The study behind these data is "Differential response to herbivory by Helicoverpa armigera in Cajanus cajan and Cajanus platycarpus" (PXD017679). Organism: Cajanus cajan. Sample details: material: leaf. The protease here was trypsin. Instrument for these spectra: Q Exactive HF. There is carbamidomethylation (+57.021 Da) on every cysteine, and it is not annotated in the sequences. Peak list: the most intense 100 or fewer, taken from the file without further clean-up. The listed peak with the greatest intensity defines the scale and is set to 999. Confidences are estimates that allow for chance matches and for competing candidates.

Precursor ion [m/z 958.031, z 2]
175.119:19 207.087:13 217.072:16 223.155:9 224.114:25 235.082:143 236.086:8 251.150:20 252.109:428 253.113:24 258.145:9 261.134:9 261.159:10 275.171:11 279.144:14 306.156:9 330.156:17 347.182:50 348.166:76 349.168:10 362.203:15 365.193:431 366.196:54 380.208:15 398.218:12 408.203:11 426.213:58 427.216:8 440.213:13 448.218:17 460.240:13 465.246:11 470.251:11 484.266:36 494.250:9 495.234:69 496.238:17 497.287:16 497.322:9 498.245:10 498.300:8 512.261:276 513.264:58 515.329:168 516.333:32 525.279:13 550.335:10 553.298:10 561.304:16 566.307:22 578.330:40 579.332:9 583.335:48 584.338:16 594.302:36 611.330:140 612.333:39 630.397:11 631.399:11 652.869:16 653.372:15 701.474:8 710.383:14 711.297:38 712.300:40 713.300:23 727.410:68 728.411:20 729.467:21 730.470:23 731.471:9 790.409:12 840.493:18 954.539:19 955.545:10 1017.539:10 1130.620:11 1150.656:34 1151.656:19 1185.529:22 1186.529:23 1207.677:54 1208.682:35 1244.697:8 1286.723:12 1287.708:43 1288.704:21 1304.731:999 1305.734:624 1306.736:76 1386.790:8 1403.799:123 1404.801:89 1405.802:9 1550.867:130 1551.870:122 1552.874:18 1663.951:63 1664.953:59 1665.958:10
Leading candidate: NHLFVPGPVNIPDQVIR (confident, 99%)
Molecular formula: C88H139N25O23 | Calculated mass: 1914.0476 Da | Matched intensity: 90% | Protein's organism: Cajanus cajan | Precursor neutral mass: 1914.047 Da
Labelled peaks: 1304.73 (y12); 1305.73 (y12 M+1); 365.19 (b3); 252.11 (b2); 512.26 (b4); 515.33 (y4); 235.08 (b2-NH3); 611.33 (b5); 1550.87 (y14); 1403.80 (y13); 1551.87 (y14 M+1); 1404.80 (y13 M+1); 348.17 (b3-NH3); 1306.74 (y12 M+2); 495.23 (b4-NH3); 727.41 (y6); 1663.95 (y15); 1664.95 (y15 M+1); 513.26 (b4 M+1); 1207.68 (y11); 366.20 (b3 M+1); 347.18 (b3-H2O); 583.34 (a5); 1287.71 (y12-NH3); 578.33 (int PGPVNI); 612.33 (b5 M+1); 594.30 (b5-NH3); 484.27 (a4); 1208.68 (y11 M+1); 1150.66 (y10); 516.33 (y4 M+1); 224.11 (a2); 253.11 (b2 M+1); 1288.70 (y12-NH3 M+1); 251.15 (int HL); 728.41 (y6 M+1); 1151.66 (y10 M+1); 175.12 (y1); 954.54 (y8); 1552.87 (y14 M+2); 840.49 (y7); 496.24 (b4-NH3 M+1); 584.34 (a5 M+1); 652.87 (y12^2); 497.29 (int HLFV); 653.37 (y12^2 M+1); 710.38 (y6-NH3); 440.21 (int NIPD); 1286.72 (y12-H2O); 398.22 (int HLF); 465.25 (int PGPVN); 261.16 (int LF); 1665.96 (y15 M+2); 349.17 (b3-NH3 M+1); 553.30 (int PDQVI); 955.55 (y8 M+1); 1405.80 (y13 M+2); 223.16 (int HL-CO); 497.32 (y4-H2O); 494.25 (b4-H2O); 579.33 (int PGPVNI M+1); 236.09 (b2-NH3 M+1); 498.30 (y4-NH3)